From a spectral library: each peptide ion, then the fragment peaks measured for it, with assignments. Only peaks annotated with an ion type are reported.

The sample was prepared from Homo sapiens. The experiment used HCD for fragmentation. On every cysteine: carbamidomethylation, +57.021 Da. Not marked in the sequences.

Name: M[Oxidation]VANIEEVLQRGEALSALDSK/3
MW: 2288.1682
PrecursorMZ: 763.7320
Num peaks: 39
102.055 5 imm. E
129.102 18 y1-H2O
130.086 9 y1-NH3
147.113 19 y1
183.113 9 b2-CH4SO
186.087 9 int. AN
201.123 3 int. LS
216.133 5 y2-H2O
219.116 100 a2
234.145 47 y2
247.111 45 b2
254.149 12 b3-CH4SO
318.148 25 b3
349.171 12 y3
432.190 9 b4
462.257 7 y4
533.290 9 y5
545.272 5 b5
620.326 10 y6
637.838 3 y12²⁺
694.378 13 y13²⁺
733.407 5 y7
743.920 11 y14²⁺
804.445 5 y8
808.442 14 y15²⁺
808.940 18 y15²⁺+i
863.941 7 y16-H2O²⁺
872.959 36 y16²⁺
873.458 45 y16²⁺+i
929.501 16 y17²⁺
929.996 22 y17²⁺+i
978.002 8 y18-NH3²⁺
986.521 33 y18²⁺
987.021 43 y18²⁺+i
990.505 5 y10
1013.531 12 y19-NH3²⁺
1022.043 63 y19²⁺
1022.541 95 y19²⁺+i
1810.915 5 b17-NH3
Probability correct: 0.99

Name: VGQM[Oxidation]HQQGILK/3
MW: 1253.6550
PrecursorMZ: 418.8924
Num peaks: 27
110.071 28 imm. H
129.102 100 a2
130.086 67 y1-NH3
147.113 89 y1
157.097 16 b2
186.087 35 int. GQ
242.186 12 y2-H2O
260.197 64 y2
266.124 8 int. HQ
333.122 8 int. GQM[Oxidation]
349.162 7 b6²⁺
412.242 17 y7²⁺
430.302 19 y4
453.761 12 y8-CH4SO²⁺
470.180 8 int. GQM[Oxidation]H
485.761 14 y8²⁺
541.277 7 y9-NH3²⁺
541.333 10 y5-NH3
546.301 56 y10-CH4SO²⁺
558.361 14 y5
569.787 12 y10-NH3²⁺
578.301 30 y10²⁺
669.393 10 y6-NH3
686.420 24 y6
823.478 30 y7
882.390 9 b8
906.515 19 y8-CH4SO
Probability correct: 0.99